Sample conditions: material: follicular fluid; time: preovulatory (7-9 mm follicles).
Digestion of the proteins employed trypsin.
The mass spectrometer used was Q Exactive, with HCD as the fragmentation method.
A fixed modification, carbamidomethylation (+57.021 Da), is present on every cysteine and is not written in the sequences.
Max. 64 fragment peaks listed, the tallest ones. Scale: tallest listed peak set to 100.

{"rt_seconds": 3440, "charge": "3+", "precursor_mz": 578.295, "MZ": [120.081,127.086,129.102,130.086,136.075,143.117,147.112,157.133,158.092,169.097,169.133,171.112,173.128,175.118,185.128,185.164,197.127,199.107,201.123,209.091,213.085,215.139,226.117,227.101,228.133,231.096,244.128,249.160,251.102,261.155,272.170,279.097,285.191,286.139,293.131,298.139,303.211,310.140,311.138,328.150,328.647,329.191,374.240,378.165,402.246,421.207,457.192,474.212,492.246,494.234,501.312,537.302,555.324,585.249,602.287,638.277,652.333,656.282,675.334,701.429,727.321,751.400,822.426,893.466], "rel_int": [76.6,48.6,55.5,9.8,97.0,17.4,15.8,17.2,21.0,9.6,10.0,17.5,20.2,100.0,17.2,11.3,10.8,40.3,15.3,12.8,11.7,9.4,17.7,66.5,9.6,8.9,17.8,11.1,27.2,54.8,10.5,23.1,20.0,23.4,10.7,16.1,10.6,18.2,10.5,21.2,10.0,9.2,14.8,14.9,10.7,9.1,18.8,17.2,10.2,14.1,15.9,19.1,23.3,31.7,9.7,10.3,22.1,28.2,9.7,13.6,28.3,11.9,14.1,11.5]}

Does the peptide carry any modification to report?
None to report.

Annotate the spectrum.
136.08 imm(Y); 227.10 b2; 129.10 y1-18; 261.16 y2; 199.11 a2; 585.25 b5; 727.32 b7; 656.28 b6; 251.10 int. DY-28; 286.14 int. AVD; 279.10 int. DY; 652.33 y5; 328.15 b3; 537.30 y4; 457.19 b4; 310.14 b3-18; 244.13 y2-17; 171.11 int. AV; 143.12 int. AV-28; 185.13 int. AL; 157.13 int. AL-28; 147.11 y1; 378.17 int. VDY; 374.24 y3; 822.43 y7; 209.09 b2-18; 751.40 y6; 213.09 int. ET-18; 893.47 y8; 638.28 b6-18; 130.09 y1-17; 228.13 int. IN; 231.10 int. ET

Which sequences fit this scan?
PETEQAALAAVDYINK (0.99)

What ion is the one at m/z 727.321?
The identity of the m/z 727.321 peak is b7: the first 7 residues (PETEQAA), charge 1+.

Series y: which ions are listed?
y1, y2, y3, y4, y5, y6, y7 and y8.